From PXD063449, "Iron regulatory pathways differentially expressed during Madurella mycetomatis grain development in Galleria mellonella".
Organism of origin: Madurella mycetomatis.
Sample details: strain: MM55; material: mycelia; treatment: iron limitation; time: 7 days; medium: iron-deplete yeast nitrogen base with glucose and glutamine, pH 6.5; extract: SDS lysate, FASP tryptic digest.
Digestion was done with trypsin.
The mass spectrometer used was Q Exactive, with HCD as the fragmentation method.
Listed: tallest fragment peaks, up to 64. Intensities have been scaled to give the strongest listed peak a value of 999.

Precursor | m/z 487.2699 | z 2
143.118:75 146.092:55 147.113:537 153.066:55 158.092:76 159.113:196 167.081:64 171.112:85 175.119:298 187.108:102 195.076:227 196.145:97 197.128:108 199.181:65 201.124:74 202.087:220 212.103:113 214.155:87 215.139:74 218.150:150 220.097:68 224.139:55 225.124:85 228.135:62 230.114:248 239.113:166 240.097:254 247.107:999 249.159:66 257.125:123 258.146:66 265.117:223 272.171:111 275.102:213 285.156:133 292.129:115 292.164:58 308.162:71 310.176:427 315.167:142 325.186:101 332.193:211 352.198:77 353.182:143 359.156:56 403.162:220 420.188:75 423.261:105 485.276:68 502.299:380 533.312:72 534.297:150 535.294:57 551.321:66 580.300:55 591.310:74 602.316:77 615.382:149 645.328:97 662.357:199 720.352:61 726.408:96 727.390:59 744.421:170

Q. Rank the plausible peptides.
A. TQELGLNAK (near certain, 99%)

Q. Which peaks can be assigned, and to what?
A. 147.11: y1+ | 218.15: y2+ | 332.19: y3+ | 502.30: y5+ | 615.38: y6+ | 744.42: y7+ | 230.11: b2+ | 359.16: b3+ | 201.12: y2-NH3+ | 315.17: y3-NH3+ | 485.28: y5-NH3+ | 726.41: y7-H2O+ | 212.10: b2-H2O+ | 285.16: internal GLN

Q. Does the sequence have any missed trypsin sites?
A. None were missed.

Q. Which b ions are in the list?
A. b2 and b3.